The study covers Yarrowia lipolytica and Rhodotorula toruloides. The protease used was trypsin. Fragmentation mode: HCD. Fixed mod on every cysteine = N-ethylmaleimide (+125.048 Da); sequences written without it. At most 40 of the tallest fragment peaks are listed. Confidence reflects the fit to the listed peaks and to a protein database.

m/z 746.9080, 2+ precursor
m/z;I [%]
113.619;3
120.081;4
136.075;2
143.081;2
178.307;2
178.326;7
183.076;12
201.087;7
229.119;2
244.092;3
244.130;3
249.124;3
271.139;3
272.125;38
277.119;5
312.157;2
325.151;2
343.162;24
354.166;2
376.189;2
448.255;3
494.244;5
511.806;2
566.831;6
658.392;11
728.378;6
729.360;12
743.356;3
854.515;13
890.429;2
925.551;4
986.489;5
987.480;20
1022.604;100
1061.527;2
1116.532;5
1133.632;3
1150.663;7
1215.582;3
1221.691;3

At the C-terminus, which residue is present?
Arginine (R).

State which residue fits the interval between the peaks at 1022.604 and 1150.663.
Observed difference: 128.059. Matching residue: glutamine (Q). Residue mass: 128.059.

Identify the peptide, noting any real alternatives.
[+42.0106]-SAAAQPAPVPITTAR (confident)

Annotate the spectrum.
1022.604: y10, 272.125: b3, 343.162: b4, 854.515: y8, 183.076: b2-H2O, 658.392: y6, 201.087: b2, 1150.663: y11, 566.831: y11-H2O++, 925.551: y9, 244.130: a3, 1133.632: y11-NH3, 1221.691: y12, 448.255: y4, 271.139: internal AAQ, 143.081: internal AA, 511.806: y10++, 325.151: b4-H2O

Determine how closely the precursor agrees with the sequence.
Taking 746.9095 as the calculated m/z, the error equals -2.1 ppm.

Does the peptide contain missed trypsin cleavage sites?
Count: 0.